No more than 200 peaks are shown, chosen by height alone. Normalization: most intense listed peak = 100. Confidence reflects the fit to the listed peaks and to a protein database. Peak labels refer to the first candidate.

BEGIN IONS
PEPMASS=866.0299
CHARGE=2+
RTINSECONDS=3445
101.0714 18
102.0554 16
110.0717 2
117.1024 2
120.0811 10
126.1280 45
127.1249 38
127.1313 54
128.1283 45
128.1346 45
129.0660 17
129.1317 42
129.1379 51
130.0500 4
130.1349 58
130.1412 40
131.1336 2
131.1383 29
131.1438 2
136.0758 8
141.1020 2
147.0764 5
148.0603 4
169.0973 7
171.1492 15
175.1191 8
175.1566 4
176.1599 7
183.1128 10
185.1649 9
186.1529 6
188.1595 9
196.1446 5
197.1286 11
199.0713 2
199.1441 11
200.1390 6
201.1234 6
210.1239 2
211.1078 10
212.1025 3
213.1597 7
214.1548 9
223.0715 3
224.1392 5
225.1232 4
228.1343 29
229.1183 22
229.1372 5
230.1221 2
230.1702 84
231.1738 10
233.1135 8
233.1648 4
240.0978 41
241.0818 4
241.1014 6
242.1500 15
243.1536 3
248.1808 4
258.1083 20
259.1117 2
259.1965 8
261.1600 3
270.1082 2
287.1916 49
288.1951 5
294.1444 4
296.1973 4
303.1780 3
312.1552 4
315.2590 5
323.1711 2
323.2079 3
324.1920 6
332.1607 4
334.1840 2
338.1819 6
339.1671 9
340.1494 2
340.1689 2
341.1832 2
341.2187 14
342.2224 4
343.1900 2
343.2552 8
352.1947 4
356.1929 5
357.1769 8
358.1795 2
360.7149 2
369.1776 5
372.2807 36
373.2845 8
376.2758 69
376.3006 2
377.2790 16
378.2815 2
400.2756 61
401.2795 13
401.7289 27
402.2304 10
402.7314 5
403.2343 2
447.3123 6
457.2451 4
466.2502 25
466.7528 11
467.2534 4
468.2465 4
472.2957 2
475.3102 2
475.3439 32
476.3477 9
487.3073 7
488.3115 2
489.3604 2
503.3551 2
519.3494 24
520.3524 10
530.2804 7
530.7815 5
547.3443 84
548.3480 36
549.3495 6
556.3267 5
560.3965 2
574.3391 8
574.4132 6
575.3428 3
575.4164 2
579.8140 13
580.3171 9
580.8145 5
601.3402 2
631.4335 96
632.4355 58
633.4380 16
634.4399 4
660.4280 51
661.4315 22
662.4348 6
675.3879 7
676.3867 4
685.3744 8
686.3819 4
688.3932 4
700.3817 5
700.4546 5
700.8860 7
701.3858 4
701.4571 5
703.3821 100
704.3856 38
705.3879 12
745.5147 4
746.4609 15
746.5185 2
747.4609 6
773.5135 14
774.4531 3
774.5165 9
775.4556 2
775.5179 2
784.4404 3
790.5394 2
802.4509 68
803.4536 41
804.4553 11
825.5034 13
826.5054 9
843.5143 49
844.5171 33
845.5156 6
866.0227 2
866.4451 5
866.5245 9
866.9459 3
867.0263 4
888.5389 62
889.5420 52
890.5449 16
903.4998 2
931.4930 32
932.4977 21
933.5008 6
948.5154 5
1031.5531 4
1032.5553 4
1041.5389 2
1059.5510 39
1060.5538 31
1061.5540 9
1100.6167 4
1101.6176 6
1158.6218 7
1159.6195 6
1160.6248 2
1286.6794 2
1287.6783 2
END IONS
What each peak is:
- y1, 376.28
- y2, 475.34
- y3, 574.41
- y4, 631.43
- y5, 746.46
- y6, 843.51
- b1, 287.19
- b2, 400.28
- b3, 547.34
- b4, 660.43
- b5, 773.51
- b6, 888.54
- b8, 1100.62
- a1, 259.20
- a2, 372.28
- a3, 519.35
- a4, 632.44
- a5, 745.51
- parent²⁺, 866.02
- VV-CO internal, 171.15
- VV internal, 199.14
- ID-CO internal, 201.12
- ID internal, 229.12
- LF-CO internal, 233.16
- LF internal, 261.16
- PN(deam)G internal, 270.11
- PN(deam)GV internal, 369.18
- PN(deam)GVV internal, 468.25
- immonium F, 120.08
- tag ion, 230.17
- reporter, 126.13
- reporter, 127.12
- reporter, 127.13
- reporter, 128.13
- reporter, 128.13
- reporter, 129.13
- reporter, 129.14
- reporter, 130.13
- reporter, 130.14
- reporter, 131.13
- reporter, 131.14
- reporter, 131.14
- ID internal isotope, 230.12
- tag ion isotope, 231.17
- b1 isotope, 288.20
- a2 isotope, 373.28
- y1 isotope, 377.28
- y1 2nd isotope, 378.28
- b2 isotope, 401.28
- y2 isotope, 476.35
- a3 isotope, 520.35
- b3 isotope, 548.35
- b3 2nd isotope, 549.35
- y3 isotope, 575.42
- a4 isotope, 633.44
- a4 2nd isotope, 634.44
- b4 isotope, 661.43
- b4 2nd isotope, 662.43
- a5 isotope, 746.52
- y5 isotope, 747.46
- b5 isotope, 774.52
- b5 2nd isotope, 775.52
- y6 isotope, 844.52
- y6 2nd isotope, 845.52
- b6 isotope, 889.54
- b6 2nd isotope, 890.54
Assignment: (tmt)-GLFIIDPN(deam)GVVK(tmt) 99%
PTMs: a TMT 6/10/11-plex tag on the N-terminus, deamidation on N8 and a TMT 6/10/11-plex tag on K12; Theoretical neutral mass: 1730.0384 Da; Precursor mass error: +4.0 ppm; Share of listed intensity explained: 58%

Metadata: The material is from Mus musculus. Experimental condition: strain: C57BL/6 background; material: tibialis anterior muscle; health: mixed: healthy and Duchenne muscular dystrophy models; time: 80 weeks of age; multiplexed genotypes: wild type, mdx, mdx52 (3 mice each); fraction: IEF fraction 26. Cleavage enzyme: trypsin. Tandem mass spectra were obtained on Q Exactive by means of HCD fragmentation.